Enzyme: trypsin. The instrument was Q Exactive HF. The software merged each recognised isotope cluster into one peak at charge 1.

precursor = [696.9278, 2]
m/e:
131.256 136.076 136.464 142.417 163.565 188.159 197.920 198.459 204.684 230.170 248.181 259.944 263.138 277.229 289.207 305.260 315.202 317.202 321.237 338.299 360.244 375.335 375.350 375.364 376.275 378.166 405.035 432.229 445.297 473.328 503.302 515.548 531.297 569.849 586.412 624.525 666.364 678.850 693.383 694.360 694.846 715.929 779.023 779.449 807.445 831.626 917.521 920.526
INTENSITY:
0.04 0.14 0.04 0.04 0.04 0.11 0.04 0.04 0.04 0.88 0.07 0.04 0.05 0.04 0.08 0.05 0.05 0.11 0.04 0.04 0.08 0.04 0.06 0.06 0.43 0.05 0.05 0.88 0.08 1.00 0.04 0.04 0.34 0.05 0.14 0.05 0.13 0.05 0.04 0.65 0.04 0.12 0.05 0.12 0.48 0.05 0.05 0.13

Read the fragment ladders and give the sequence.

The precursor's neutral mass is 1391.841 Da, given m/z 696.9278 and charge 2+.

Take water plus a proton (19.018) as the start and read the y series from the C-terminus:
y1 376.275: +357.257 = K(+229.16)
y2 473.328: +97.053 = P
y3 586.412: +113.084 = L/I
MH+ - last y ion: 806.44 = a stretch that the mass alone does not identify

b series, read from the N-terminus, starting from a proton (1.007):
b1 317.202: +316.195 = S with the terminal +229.16
b2 432.229: +115.027 = D
b3 531.297: +99.068 = V
b4 694.360: +163.063 = Y
b5 807.445: +113.085 = L/I
b6 920.526: +113.081 = L/I
Subtracting water and the last b ion from MH+: 454.31 = a gap that may be K(+229.16) + P (this step gives no order)

The matching sequence is [TMT6plex]-SDVYLLPK[TMT6plex], which has a calculated mass of 1391.843 Da. The mass differences alone cannot distinguish L from I.

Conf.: firm
Peak identities:
- 473.33: y2
- 230.17: tag ion
- 432.23: b2
- 694.36: b4
- 807.45: b5
- 376.28: y1
- 531.30: b3
- 136.08: imm(Y)
- 586.41: y3
- 666.36: a4
- 920.53: b6
- 779.45: a5
- 317.20: b1
- 289.21: a1
- 378.17: DVY internal
- 263.14: VY internal
- 503.30: a3